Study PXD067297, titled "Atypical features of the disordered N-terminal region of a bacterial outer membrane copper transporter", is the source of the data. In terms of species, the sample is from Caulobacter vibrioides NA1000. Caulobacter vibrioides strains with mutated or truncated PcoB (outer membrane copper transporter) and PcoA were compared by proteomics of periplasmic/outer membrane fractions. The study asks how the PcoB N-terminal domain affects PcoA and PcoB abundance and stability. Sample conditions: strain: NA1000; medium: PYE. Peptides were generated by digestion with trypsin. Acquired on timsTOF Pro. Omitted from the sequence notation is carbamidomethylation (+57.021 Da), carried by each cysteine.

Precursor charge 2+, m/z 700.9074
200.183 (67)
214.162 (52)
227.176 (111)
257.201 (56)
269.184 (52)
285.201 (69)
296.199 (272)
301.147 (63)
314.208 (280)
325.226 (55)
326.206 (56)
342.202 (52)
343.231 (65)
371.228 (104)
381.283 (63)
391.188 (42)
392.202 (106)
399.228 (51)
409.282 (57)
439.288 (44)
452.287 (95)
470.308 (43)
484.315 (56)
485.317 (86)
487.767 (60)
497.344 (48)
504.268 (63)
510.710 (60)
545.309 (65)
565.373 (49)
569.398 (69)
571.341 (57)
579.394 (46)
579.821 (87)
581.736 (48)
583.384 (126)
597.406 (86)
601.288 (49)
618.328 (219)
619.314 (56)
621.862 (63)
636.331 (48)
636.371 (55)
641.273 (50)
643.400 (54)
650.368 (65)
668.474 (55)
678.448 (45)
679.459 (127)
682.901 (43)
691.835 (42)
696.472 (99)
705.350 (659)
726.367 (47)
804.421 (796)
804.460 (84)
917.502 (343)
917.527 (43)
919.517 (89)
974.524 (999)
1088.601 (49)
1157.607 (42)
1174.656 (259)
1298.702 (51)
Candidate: LLSLGLVSNIESR (0.99)
Modified residues: none | Calculated monoisotopic mass: 1399.8035 Da | Bonds covered: 9 of 12 | Protein's organism: Caulobacter vibrioides | Measured neutral mass: 1399.800 Da
Peak labels: 227.18 (b2), 296.20 (b3-H2O), 314.21 (b3), 371.23 (int(LSLG)), 391.19 (y3), 409.28 (b4-H2O), 484.32 (b5), 487.77 (y9^2), 504.27 (y4), 579.39 (b6-H2O), 597.41 (b6), 601.29 (y5-NH3), 618.33 (y5), 668.47 (a7), 678.45 (b7-H2O), 696.47 (b7), 705.35 (y6), 804.42 (y7), 917.50 (y8), 974.52 (y9), 1157.61 (y11-NH3), 1174.66 (y11)